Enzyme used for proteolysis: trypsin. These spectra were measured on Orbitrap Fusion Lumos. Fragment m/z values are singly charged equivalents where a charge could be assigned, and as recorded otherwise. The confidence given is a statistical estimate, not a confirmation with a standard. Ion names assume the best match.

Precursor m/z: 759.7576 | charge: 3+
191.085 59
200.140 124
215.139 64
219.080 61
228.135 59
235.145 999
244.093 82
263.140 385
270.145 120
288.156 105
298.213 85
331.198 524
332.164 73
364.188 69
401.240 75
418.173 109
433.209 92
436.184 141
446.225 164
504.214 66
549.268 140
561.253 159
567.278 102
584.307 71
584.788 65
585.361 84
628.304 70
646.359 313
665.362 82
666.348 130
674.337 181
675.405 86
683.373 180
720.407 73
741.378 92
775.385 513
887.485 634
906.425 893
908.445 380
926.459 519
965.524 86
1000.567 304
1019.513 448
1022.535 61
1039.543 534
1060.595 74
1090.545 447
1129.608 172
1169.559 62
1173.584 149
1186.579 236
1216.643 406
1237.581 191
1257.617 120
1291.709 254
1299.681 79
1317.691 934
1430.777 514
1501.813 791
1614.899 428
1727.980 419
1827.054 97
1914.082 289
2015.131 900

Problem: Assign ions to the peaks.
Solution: 675.405 is y6, 887.485 is y8 +PD, 1000.567 is y9 +L, 1129.608 is y10 +E, 1216.643 is y11 +S, 1317.691 is y12 +T, 1430.777 is y13 +I, 1501.813 is y14 +A, 1614.899 is y15 +L, 1727.980 is y16 +L, 1827.054 is y17 +V, 1914.082 is y18 +S, 2015.131 is y19 +T, 263.140 is b2 +YV, 364.188 is b3 +T, 401.240 is y4-NH3, 1299.681 is y12-H2O, 433.209 is b4-H2O, 235.145 is a2, 215.139 is internal IT, 270.145 is internal VTS-H2O, 288.156 is internal VTS, 298.213 is internal LLA

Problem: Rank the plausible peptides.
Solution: YVTSVLLAITSELPDKEASIK - firm